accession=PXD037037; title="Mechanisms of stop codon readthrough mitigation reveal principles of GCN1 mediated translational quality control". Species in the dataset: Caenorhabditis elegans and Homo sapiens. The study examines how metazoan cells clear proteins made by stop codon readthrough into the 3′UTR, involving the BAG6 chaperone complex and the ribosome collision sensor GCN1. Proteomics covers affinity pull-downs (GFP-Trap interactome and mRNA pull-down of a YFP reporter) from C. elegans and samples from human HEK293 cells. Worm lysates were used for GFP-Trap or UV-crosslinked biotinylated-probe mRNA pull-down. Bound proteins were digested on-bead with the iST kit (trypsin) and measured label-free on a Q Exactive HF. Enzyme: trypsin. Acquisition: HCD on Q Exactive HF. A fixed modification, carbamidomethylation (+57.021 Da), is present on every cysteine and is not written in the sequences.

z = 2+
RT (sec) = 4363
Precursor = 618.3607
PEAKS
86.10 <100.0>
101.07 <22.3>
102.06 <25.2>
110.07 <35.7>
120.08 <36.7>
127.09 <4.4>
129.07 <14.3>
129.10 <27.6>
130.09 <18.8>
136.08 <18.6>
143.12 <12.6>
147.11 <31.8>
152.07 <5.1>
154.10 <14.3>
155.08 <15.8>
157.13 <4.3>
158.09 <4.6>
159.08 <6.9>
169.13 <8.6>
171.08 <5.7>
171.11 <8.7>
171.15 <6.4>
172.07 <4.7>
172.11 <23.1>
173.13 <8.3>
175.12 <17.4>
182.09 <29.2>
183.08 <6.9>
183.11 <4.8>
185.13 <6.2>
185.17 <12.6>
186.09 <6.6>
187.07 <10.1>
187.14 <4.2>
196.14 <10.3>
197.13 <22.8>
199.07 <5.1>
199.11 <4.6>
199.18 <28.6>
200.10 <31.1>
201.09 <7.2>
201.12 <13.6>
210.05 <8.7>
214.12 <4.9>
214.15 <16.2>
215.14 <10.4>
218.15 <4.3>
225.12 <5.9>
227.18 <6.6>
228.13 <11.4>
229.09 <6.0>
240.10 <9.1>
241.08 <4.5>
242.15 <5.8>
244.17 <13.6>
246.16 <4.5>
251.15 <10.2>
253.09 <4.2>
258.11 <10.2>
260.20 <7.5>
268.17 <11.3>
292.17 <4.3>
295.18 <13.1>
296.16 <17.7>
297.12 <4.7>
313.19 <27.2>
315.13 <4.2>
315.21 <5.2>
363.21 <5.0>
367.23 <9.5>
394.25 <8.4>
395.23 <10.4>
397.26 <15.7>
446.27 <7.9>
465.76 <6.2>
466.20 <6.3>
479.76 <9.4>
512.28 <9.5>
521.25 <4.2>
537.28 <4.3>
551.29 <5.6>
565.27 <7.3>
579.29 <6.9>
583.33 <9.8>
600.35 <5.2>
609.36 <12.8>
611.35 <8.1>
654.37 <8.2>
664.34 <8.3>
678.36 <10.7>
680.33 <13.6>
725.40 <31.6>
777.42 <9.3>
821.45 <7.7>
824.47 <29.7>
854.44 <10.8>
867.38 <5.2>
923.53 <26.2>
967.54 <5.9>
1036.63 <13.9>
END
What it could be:
  QAIVVNVDHIK | 0.99
PTMs: none | Chemical formula: C55H94N16O16 | Theoretical neutral mass: 1234.7034 Da | Error: +2.8 ppm | Matched intensity: 49% | Backbone bonds with an ion: 9 of 10 | Protein match: DNA replication licensing factor MCM7 (mcm-7, O16297) | Position in protein: 51-61 | Protein's organism: Caenorhabditis elegans | Precursor neutral mass: 1234.707 Da | Stretches of unproven order: Q1-A2
Identified fragments: imm. L/I = 86.10, a1 = 101.07, imm. H = 110.07, y1-H2O = 129.10, y1-NH3 = 130.09, y1 = 147.11, int AI-CO = 157.13, a2 = 172.11, b2-H2O = 182.09, b2-NH3 = 183.08, int AI = 185.13, b2 = 200.10, int VN = 214.12, int HI = 251.15, int DH = 253.09, y2 = 260.20, b3-H2O = 295.18, b3-NH3 = 296.16, b3 = 313.19, y6²⁺ = 363.21, b4-H2O = 394.25, b4-NH3 = 395.23, y3 = 397.26, int NVDH = 466.20, b9-H2O²⁺ = 479.76, y4 = 512.28, p-H2O²⁺ = 609.36, y5 = 611.35, y6 = 725.40, b8-H2O = 821.45, y7 = 824.47, y8 = 923.53, y9 = 1036.63
Looks chimeric with: QIEQGEAELEAAHTVAR, charge 3, m/z 617.98; its peaks: y1 = 175.12, b2 = 242.15, y2 = 246.16, y4 = 446.27, y5 = 583.33, y6 = 654.37, y8 = 854.44, y9 = 967.54